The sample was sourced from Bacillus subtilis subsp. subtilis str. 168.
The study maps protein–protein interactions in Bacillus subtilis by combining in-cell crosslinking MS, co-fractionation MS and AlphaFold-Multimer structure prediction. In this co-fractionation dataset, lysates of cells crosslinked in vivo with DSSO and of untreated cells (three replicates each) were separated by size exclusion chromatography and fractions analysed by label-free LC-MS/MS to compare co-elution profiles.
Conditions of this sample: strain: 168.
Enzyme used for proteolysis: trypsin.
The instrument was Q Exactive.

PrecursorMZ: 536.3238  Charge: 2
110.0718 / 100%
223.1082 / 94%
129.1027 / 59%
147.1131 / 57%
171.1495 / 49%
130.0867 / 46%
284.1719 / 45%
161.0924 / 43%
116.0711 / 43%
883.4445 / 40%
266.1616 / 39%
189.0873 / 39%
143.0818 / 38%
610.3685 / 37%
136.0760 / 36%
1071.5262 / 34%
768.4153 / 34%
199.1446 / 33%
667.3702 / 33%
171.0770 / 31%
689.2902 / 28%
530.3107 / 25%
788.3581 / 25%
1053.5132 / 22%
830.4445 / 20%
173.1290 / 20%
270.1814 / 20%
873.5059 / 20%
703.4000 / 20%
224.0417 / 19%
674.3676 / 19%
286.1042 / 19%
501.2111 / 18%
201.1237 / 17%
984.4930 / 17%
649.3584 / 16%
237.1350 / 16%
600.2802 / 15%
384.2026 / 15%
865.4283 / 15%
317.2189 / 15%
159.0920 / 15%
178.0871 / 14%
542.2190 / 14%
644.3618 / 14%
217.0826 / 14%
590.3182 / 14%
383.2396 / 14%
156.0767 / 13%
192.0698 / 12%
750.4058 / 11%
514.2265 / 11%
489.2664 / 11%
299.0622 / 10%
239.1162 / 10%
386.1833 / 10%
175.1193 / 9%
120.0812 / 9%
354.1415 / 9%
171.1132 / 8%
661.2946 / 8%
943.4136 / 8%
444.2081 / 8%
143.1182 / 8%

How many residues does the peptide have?
11 residues.

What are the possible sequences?
VVAVLTGN[Deamidated]GLK 0.98

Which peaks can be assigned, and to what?
147.11 y1; 317.22 y3; 489.27 y5; 590.32 y6; 703.40 y7; 873.51 y9; 199.14 b2; 270.18 b3; 129.10 y1-H2O; 130.09 y1-NH3; 171.15 a2

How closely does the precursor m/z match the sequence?
Theoretical m/z = 536.3241, thus error = -0.5 ppm.

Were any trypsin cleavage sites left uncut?
No site was missed.

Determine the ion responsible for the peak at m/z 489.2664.
m/z: 489.2664 | Ion: y5 | Description: the last 5 residues (GNGLK), charge 1+